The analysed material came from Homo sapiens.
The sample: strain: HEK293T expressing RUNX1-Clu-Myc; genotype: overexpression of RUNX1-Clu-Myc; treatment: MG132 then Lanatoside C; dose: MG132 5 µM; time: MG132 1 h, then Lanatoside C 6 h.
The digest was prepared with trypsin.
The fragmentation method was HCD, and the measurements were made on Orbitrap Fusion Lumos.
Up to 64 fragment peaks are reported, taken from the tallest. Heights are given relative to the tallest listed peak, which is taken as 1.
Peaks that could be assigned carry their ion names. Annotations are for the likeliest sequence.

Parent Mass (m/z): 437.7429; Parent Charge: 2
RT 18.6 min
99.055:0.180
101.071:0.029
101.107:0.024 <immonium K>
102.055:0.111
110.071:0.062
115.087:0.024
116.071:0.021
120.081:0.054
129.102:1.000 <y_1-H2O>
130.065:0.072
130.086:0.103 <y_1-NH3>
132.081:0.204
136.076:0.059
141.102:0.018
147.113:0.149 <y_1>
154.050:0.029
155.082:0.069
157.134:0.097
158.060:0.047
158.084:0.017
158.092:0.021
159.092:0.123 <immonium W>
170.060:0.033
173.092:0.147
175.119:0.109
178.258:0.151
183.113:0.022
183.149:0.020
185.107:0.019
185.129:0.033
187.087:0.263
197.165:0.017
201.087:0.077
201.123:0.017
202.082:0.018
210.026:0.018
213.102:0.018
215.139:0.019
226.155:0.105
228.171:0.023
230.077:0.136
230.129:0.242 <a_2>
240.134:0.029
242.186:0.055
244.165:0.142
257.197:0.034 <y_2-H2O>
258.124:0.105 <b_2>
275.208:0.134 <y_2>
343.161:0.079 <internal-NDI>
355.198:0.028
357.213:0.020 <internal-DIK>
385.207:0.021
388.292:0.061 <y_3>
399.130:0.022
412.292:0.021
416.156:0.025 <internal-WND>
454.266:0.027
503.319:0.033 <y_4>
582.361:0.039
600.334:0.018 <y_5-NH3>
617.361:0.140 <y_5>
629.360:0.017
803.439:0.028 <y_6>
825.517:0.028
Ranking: {"AWNDIKK": "99%"}
PTMs: none; Molecular formula: C40H63N11O11; Calculated monoisotopic mass: 873.4709 Da; Precursor mass error: +0.5 ppm; Backbone bonds with an ion: 6 of 6; Organism: Homo sapiens; Measured neutral mass: 873.471 Da; Stretches of unproven order: none